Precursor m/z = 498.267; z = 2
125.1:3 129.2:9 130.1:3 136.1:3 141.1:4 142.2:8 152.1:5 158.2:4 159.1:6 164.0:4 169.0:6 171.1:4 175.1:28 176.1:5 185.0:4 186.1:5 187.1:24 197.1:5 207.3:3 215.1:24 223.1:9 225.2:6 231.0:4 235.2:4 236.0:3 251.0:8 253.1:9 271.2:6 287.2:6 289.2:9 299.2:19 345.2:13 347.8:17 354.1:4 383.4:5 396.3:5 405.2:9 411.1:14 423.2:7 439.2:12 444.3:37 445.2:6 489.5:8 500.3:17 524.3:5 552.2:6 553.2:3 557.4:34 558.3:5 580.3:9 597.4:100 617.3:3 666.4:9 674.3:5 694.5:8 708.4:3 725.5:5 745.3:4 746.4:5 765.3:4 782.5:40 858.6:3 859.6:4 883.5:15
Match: ADDHIVAVR 0.99
Theoretical neutral mass: 994.5196 Da
Intensity explained: 33%
From protein: Pyridoxal 5'-phosphate synthase subunit PdxT (pdxT, A0QWH0)
Residues: 158-166
Measured neutral mass: 994.519 Da
Matched peaks: y1 = 175.1; y3 = 345.2; y4 = 444.3; y5 = 557.4; y6 = 694.5; y6 2+ = 347.8; y7 2+ = 405.2; b2 = 187.1; b4 = 439.2; b5 = 552.2; y1-NH3 = 158.2; b2-H2O = 169.0; a2 = 159.1; a5 = 524.3; y4 iso1 = 445.2; y5 iso1 = 558.3

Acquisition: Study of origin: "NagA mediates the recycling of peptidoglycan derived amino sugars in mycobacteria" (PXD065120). Sample source (organism): Mycolicibacterium smegmatis. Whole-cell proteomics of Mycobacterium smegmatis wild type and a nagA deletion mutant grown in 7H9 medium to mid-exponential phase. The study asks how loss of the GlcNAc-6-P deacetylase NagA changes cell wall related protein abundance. Conditions of this sample: material: whole cells; medium: Middlebrook 7H9; time: mid-exponential phase (OD600 0.8); genotype: nagA deletion mutant. Cleaved with trypsin. Instrument used: Orbitrap Fusion. MS2 resolution: low (0.5 m/z tolerance).